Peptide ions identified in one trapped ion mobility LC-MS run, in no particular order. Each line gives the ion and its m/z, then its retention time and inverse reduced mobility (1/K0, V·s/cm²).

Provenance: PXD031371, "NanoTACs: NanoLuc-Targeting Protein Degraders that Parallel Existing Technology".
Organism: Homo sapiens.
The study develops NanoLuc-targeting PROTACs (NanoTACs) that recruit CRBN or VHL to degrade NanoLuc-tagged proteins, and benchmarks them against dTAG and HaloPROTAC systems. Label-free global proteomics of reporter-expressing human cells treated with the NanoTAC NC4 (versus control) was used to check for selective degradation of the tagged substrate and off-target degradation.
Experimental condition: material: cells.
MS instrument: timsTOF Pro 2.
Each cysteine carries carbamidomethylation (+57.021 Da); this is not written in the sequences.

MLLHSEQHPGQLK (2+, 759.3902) RT 40.1 min; 1/K0 = 1.017
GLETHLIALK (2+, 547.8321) RT 63.5 min; 1/K0 = 0.884
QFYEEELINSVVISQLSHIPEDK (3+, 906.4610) RT 109.2 min; 1/K0 = 1.072
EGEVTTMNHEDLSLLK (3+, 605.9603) RT 71.4 min; 1/K0 = 0.830
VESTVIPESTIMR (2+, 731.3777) RT 72.7 min; 1/K0 = 0.981
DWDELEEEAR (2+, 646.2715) RT 74.2 min; 1/K0 = 0.887
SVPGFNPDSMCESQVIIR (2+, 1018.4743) RT 89.6 min; 1/K0 = 1.148
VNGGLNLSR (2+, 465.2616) RT 41.6 min; 1/K0 = 0.786
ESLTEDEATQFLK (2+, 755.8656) RT 81.2 min; 1/K0 = 0.986
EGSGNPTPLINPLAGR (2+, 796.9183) RT 79.2 min; 1/K0 = 1.010
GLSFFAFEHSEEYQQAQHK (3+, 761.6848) RT 78.1 min; 1/K0 = 0.958
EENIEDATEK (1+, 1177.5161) RT 37.1 min; 1/K0 = 1.515
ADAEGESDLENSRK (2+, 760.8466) RT 17.0 min; 1/K0 = 1.018
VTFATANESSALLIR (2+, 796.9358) RT 84.7 min; 1/K0 = 1.031
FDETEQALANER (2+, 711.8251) RT 54.7 min; 1/K0 = 0.945
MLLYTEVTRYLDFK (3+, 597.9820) RT 104.8 min; 1/K0 = 0.849
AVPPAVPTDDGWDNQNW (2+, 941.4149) RT 96.1 min; 1/K0 = 1.075
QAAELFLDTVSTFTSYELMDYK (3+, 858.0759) RT 116.9 min; 1/K0 = 1.018
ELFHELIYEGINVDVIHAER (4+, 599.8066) RT 100.2 min; 1/K0 = 0.835
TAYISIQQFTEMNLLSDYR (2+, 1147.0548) RT 109.0 min; 1/K0 = 1.217
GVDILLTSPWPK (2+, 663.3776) RT 97.3 min; 1/K0 = 0.936
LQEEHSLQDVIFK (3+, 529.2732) RT 73.6 min; 1/K0 = 0.755
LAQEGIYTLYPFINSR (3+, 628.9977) RT 100.9 min; 1/K0 = 0.887
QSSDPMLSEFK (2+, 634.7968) RT 67.6 min; 1/K0 = 0.896
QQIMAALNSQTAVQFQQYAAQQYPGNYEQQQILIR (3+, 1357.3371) RT 104.0 min; 1/K0 = 1.167
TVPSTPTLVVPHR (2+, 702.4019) RT 60.4 min; 1/K0 = 0.978
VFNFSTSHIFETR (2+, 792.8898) RT 83.1 min; 1/K0 = 1.051
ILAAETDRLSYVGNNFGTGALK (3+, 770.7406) RT 86.4 min; 1/K0 = 0.922
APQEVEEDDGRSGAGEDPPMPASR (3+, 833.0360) RT 50.3 min; 1/K0 = 0.896
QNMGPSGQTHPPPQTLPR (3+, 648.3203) RT 45.8 min; 1/K0 = 0.796
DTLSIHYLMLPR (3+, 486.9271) RT 90.6 min; 1/K0 = 0.787
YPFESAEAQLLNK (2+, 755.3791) RT 86.9 min; 1/K0 = 1.001
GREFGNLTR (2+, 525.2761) RT 36.5 min; 1/K0 = 0.830
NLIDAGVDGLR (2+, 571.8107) RT 76.2 min; 1/K0 = 0.853
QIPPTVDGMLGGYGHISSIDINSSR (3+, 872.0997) RT 94.5 min; 1/K0 = 0.944
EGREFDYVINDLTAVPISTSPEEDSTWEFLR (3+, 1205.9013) RT 111.4 min; 1/K0 = 1.146
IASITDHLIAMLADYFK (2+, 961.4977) RT 117.3 min; 1/K0 = 1.155
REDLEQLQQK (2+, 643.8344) RT 37.9 min; 1/K0 = 0.895
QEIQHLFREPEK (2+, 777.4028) RT 48.3 min; 1/K0 = 0.985
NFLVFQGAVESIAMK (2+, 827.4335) RT 103.6 min; 1/K0 = 1.036
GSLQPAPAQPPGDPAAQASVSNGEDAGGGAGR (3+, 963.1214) RT 63.4 min; 1/K0 = 1.089
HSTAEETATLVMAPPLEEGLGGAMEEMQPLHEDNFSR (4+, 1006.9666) RT 105.3 min; 1/K0 = 1.152
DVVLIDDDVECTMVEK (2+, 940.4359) RT 92.1 min; 1/K0 = 1.090
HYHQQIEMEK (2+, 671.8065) RT 13.7 min; 1/K0 = 0.929
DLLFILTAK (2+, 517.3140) RT 103.6 min; 1/K0 = 0.833